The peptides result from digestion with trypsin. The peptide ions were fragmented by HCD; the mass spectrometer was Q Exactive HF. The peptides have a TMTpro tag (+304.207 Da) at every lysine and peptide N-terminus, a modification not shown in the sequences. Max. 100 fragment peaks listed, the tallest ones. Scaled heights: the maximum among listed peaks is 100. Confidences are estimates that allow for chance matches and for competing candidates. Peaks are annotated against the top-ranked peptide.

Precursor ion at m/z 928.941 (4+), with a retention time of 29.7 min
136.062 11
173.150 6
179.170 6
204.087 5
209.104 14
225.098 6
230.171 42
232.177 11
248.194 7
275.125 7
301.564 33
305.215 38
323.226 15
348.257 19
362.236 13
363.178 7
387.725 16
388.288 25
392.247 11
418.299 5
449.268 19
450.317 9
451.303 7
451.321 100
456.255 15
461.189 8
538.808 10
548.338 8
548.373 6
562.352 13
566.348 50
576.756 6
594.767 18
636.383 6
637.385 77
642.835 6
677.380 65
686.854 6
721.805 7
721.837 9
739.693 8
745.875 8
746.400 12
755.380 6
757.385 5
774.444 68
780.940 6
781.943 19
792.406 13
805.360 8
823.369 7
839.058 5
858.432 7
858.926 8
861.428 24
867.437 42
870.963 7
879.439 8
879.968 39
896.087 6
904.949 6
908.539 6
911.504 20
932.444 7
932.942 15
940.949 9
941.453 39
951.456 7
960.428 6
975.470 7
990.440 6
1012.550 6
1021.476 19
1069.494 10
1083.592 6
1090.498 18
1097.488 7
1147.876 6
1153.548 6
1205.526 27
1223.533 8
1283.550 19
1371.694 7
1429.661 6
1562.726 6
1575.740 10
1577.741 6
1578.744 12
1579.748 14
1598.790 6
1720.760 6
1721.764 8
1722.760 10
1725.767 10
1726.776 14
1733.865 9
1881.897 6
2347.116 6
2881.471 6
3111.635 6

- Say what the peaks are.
  451.321 y1+, 566.348 y2+, 637.385 y3+, 774.444 y4+, 387.725 y4++, 911.504 y5+, 456.255 y5++, 1012.550 y6+, 1083.592 y7+, 642.835 y9++, 1371.694 y10+, 1733.865 y13+, 867.437 y13++, 362.236 b1+, 449.268 b2+, 562.352 b3+, 677.380 b4+, 990.440 b12++, 548.338 y2-H2O+, 745.875 y11-H2O++, 858.432 y13-H2O++, 858.926 y13-NH3++, 746.400 b5-H3PO4+, 861.428 b6-H3PO4+, 975.470 b7-H3PO4+, 1090.498 b8-H3PO4+, 1205.526 b9-H3PO4+, 1881.897 b12-H3PO4+, 941.453 b12-H3PO4++, 209.104 int(HA), 225.098 int(HS), 275.125 int(HH), 363.178 int(PQH), 461.189 int(HHAD), 792.406 int(DDEK), 305.215 intact tag

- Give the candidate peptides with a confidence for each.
  #1 GSLDS[Phospho]DNDDEKDPQHSSNATHHADK | almost certain